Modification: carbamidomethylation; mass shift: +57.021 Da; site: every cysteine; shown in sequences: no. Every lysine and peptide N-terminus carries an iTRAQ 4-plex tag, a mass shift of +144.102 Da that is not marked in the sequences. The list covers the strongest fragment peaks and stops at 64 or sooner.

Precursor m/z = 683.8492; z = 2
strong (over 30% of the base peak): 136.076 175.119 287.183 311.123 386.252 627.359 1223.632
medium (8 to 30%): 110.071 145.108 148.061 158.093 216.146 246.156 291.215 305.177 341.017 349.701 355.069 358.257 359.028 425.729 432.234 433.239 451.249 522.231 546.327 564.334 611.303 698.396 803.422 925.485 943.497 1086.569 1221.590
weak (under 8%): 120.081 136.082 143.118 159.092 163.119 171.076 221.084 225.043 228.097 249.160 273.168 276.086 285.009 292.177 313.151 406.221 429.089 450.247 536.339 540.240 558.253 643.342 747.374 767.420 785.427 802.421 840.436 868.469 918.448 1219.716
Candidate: AAVPSGASTGIYE
Reliability: secure, 99%
Precursor mass error: -4.3 ppm
Explained intensity: 47%
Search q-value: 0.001
Peptide ends: one end was not made by the enzyme
Order taken from the database: P4-G6, T9-G10
Matched peaks:
mz,ion
136.08,imm. Y
145.11,cleaved tag
148.06,y1
216.15,b1
287.18,b2
311.12,y2
313.15,internal PSGA
358.26,a3
386.25,b3
627.36,b6
698.40,b7
767.42,b8-H2O
785.43,b8
868.47,b9-H2O
925.49,b10-H2O
943.50,b10

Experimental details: The origin of the sample is Mus musculus. Sample conditions: material: sperm; itraq mix: Cmtm4 knockout and wild type. Proteins were digested with trypsin. Instrument of acquisition: Q Exactive.